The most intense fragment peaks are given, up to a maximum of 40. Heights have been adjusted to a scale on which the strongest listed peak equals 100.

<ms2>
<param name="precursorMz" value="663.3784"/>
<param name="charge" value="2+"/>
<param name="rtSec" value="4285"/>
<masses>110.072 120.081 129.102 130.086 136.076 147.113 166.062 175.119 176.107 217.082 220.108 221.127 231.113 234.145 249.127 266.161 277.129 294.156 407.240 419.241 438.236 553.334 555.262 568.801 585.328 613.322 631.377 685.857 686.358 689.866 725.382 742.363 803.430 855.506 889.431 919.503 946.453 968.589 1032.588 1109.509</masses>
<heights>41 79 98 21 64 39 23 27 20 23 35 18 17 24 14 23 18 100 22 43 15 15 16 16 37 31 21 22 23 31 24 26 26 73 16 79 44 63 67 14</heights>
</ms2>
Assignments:
110.072	imm. H
129.102	a1
175.119	y1
266.161	a2
294.156	b2
407.240	b3
585.328	y10++
631.377	precursor-CH4SO++
855.506	y8-CH4SO
919.503	y8
968.589	y9-CH4SO
1032.588	y9
Top hit: (+57.02)-VHIGQVIM(+15.99)SIR, long shot, 20% / VH(+57.02)IGQVIM(+15.99)SIR, long shot, 10%
Measured neutral mass: 1324.742 Da

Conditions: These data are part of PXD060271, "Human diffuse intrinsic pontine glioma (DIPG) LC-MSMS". The sample derives from Homo sapiens. enzyme=trypsin. MS instrument: Q Exactive HF | fragmentation: HCD.